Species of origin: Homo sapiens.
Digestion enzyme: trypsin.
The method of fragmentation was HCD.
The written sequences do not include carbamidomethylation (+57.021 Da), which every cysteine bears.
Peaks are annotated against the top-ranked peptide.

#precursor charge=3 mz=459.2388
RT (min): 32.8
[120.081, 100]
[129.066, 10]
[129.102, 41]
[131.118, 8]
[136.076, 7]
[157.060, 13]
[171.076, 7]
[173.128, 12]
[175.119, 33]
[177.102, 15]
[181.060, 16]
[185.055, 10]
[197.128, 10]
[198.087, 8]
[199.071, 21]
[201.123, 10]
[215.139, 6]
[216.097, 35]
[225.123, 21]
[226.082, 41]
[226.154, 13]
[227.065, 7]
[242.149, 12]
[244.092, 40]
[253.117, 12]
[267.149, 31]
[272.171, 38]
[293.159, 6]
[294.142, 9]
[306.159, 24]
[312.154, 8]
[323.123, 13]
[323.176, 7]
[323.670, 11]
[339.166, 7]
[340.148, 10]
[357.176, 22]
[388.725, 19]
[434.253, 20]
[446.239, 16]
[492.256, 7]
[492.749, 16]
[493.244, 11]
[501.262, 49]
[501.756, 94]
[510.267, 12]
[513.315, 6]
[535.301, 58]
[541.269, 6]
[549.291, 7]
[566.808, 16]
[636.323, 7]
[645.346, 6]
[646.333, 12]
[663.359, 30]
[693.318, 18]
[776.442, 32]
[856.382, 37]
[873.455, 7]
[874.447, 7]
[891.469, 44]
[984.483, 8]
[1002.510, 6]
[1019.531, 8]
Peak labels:
mz,ion
175.12,y1
306.16,y2
434.25,y3
535.30,y4
663.36,y5
776.44,y6
388.73,y6++
891.47,y7
446.24,y7++
1019.53,y8
510.27,y8++
566.81,y9++
244.09,b2
357.18,b3
645.35,y5-H2O
646.33,y5-NH3
323.18,y5-H2O++
323.67,y5-NH3++
873.46,y7-H2O
874.45,y7-NH3
1002.51,y8-NH3
501.26,y8-H2O++
501.76,y8-NH3++
226.08,b2-H2O
227.07,b2-NH3
339.17,b3-H2O
340.15,b3-NH3
216.10,a2
242.15,int IQ
Leading candidate: NEIQDLQTKMR
Est. probability: 0.99
Lower-ranked matches: none
Modified residues: none
Elemental formula: C56H98N18O20S
Theoretical neutral mass: 1374.6925 Da
Order not shown by the fragments: N1-E2